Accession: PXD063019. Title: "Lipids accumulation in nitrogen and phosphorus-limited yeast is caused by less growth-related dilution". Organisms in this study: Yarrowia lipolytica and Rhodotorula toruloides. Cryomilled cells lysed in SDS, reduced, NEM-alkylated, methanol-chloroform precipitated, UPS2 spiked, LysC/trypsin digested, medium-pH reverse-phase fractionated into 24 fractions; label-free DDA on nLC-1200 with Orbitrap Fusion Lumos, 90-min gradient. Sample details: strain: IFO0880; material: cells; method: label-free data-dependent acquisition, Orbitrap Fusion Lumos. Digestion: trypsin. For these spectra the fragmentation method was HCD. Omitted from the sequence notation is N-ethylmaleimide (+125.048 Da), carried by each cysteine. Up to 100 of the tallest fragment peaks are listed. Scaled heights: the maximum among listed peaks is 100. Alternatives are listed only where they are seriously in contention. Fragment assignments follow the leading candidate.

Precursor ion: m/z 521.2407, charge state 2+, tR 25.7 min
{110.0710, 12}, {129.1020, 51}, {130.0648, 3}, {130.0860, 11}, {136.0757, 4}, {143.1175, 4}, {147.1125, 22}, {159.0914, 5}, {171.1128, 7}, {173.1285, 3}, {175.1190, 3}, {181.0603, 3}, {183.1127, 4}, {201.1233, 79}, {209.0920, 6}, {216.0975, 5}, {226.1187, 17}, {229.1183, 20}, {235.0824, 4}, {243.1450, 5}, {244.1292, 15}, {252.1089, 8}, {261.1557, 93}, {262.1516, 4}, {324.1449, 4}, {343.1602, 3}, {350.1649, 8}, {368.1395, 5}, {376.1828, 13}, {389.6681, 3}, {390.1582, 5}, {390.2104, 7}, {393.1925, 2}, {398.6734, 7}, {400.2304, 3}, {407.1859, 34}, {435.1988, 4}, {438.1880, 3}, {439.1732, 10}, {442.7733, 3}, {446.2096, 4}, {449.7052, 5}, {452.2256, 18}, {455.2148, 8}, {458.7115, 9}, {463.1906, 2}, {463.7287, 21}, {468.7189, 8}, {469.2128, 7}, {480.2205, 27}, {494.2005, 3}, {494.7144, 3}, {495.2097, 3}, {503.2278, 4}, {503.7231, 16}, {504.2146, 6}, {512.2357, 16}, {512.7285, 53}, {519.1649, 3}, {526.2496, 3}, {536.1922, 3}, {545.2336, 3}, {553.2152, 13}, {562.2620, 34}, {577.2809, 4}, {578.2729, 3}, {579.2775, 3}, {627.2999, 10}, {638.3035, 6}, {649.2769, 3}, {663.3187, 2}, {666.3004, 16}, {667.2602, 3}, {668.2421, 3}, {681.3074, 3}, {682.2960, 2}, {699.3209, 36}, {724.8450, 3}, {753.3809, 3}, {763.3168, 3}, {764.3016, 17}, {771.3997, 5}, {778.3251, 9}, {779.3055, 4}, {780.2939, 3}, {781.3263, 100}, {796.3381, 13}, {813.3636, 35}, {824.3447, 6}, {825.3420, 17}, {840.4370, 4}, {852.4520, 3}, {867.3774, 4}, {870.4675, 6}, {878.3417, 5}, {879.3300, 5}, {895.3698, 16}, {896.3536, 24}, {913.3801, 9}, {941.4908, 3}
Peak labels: 147.1125 = y1 +K | 261.1557 = y2 +N | 376.1828 = y3 +D | 562.2620 = y4 +W | 699.3209 = y5 +H | 350.1649 = y5++ | 813.3636 = y6 +N | 407.1859 = y6++ | 463.7287 = y7++ +L | 229.1183 = b2 +DL | 343.1602 = b3 +N | 480.2205 = b4 +H | 666.3004 = b5 +W | 781.3263 = b6 +D | 895.3698 = b7 +N | 129.1020 = y1-H2O | 130.0860 = y1-NH3 | 243.1450 = y2-H2O | 244.1292 = y2-NH3 | 545.2336 = y4-NH3 | 681.3074 = y5-H2O | 682.2960 = y5-NH3 | 796.3381 = y6-NH3 | 398.6734 = y6-NH3++ | 455.2148 = y7-NH3++ | 463.1906 = b4-NH3 | 649.2769 = b5-NH3 | 763.3168 = b6-H2O | 764.3016 = b6-NH3 | 878.3417 = b7-NH3 | 201.1233 = a2 | 452.2256 = a4 | 638.3035 = a5 | 867.3774 = a7 | 512.2357 = precursor-H2O++ | 512.7285 = precursor-NH3++ | 252.1089 = internal NH | 324.1449 = internal HW | 438.1880 = internal NHW | 439.1732 = internal HWD | 553.2152 = internal NHWD | 110.0710 = Imm-H | 159.0914 = Imm-W
Candidates:
1. DLNHWDNK (confidence 0.99)
Monoisotopic mass: 1040.4676 Da
Intensity explained: 74%
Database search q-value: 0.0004
Protein's organism: Rhodotorula toruloides
Stretches of unproven order: none